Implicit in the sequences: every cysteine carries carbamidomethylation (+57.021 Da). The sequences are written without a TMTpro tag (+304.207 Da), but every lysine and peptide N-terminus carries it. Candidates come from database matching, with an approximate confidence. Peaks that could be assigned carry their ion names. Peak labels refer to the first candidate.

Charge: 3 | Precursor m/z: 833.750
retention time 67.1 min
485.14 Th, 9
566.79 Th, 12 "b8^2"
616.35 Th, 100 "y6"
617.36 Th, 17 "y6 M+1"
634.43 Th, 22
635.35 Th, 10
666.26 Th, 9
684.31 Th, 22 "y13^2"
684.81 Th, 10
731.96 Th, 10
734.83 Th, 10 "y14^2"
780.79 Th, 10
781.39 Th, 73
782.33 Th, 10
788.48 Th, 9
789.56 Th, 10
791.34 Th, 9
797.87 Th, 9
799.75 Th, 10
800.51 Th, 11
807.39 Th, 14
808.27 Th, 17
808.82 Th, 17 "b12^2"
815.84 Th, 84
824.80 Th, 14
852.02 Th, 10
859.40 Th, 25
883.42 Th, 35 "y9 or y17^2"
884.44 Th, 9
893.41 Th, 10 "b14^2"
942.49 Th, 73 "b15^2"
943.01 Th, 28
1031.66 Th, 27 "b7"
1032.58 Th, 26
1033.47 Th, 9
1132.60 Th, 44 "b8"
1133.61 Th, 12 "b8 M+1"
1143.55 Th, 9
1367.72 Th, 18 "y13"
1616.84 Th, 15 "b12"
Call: ADENTPVTPEEEPAVPGVGMR, 90%
Theoretical neutral mass: 2498.2284 Da | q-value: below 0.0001 | Protein: DNA gyrase subunit A (gyrA, A0A291QC50)

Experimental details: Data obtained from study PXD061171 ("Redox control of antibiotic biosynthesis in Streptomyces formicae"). The sample was taken from Streptomyces formicae. Experimental condition: material: whole-cell biomass; medium: SFM agar; time: 5 days growth. Enzyme used for proteolysis: trypsin. Instrument used: Orbitrap Eclipse. Fragmentation used: CID. MS2 resolution: low (0.5 m/z tolerance).